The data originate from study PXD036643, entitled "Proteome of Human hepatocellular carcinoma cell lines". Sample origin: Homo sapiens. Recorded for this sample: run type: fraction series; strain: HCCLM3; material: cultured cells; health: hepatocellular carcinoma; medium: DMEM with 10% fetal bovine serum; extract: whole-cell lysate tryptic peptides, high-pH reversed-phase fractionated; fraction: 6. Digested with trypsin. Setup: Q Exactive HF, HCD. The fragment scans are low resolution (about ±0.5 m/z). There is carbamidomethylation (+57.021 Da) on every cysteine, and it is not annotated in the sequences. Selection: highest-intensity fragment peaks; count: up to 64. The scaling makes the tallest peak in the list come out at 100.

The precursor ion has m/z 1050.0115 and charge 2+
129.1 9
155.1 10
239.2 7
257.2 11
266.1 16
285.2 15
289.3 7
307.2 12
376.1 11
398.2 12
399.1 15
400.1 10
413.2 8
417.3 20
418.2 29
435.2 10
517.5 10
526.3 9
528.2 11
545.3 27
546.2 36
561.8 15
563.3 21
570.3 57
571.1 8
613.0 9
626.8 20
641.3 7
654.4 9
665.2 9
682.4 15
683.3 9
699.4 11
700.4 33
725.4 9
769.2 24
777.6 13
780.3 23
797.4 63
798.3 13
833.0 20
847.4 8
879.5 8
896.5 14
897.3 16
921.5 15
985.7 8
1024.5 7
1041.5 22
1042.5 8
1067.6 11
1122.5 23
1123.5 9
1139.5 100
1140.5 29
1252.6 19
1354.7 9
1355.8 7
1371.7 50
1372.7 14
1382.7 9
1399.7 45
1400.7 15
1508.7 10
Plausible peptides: {"RLQFHDVAGDIFHQQCK": 0.99}
PTMs: only the fixed ones; Molecular formula: C92H139N29O26S; Monoisotopic mass: 2098.0167 Da; Precursor error: -3.9 ppm; Matched intensity: 68%; Bonds covered: 12 of 16; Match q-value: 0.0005; Source protein: Glucose-6-phosphate 1-dehydrogenase (G6PD, P11413); Protein positions: 370-386; Taxon: Homo sapiens; Neutral mass: 2098.008 Da; Specificity: one end was not made by the enzyme; Order not fixed by the main ion series: R1-Q3, A8-G9, C16-K17
Interpreted peaks: [(129.1, "a1 or y1-H2O"), (289.3, "y2-H2O"), (307.2, "y2"), (398.2, "b3"), (418.2, "y3-NH3"), (435.2, "y3"), (528.2, "b4-NH3"), (545.3, "b4"), (546.2, "y4-NH3"), (563.3, "y4"), (570.3, "b10++"), (626.8, "b11++"), (654.4, "a5"), (682.4, "b5"), (700.4, "y5"), (780.3, "b6-NH3"), (797.4, "b6"), (798.3, "b6 isotope"), (833.0, "b14++"), (847.4, "y6"), (879.5, "b7-NH3"), (896.5, "b7"), (1024.5, "b9"), (1122.5, "b10-NH3"), (1123.5, "b10-NH3 isotope"), (1139.5, "b10"), (1140.5, "b10 isotope"), (1252.6, "b11"), (1371.7, "a12"), (1382.7, "b12-NH3"), (1399.7, "b12"), (1400.7, "b12 isotope"), (1508.7, "a13")]